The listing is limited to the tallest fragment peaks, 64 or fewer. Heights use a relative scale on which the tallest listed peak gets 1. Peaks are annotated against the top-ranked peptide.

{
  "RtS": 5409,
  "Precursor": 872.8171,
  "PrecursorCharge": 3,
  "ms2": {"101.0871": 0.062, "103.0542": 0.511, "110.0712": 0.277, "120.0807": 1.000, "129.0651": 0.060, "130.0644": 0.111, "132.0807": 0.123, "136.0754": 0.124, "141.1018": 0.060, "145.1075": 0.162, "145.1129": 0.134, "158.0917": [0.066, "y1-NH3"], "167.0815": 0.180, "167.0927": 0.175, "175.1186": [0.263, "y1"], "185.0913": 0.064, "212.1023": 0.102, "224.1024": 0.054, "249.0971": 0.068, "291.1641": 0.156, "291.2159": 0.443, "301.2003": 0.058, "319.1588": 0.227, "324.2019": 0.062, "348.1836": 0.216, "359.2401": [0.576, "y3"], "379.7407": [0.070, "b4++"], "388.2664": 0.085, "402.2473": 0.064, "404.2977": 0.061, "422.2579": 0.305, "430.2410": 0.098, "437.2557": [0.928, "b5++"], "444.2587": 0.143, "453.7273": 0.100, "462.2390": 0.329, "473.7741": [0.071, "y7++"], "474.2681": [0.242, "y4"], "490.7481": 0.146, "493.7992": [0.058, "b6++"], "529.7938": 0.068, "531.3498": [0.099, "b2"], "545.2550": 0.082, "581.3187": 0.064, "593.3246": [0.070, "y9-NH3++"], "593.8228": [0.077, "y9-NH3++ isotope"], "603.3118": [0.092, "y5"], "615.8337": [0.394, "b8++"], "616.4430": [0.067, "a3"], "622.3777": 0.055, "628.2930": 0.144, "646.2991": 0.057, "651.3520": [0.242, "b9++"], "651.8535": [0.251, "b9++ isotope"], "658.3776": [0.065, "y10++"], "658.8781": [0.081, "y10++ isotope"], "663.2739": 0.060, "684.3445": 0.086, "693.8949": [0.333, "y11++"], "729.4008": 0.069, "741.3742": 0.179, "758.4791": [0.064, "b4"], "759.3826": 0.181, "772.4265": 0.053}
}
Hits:
1. (itraq4)-NK(itraq4)LNDLEDALQQAK(itraq4)EDLAR | secure
Formula: C103[13C]9H190N31[15N]3O37; Theoretical neutral mass: 2615.4244 Da; Precursor error: +1.9 ppm; Explained intensity: 37%; Cleavages seen: 11 of 18; From protein: Keratin, type II cytoskeletal 1 (KRT1, P04264); Position in protein: 442-460

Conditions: Source organism: Homo sapiens. Sample conditions: material: brain vessel tissue; groups in itraq mix: control and three intracranial aneurysm subgroups (pooled). The enzyme used for digestion was trypsin. The instrument in this experiment was LTQ Orbitrap; ions were fragmented by HCD.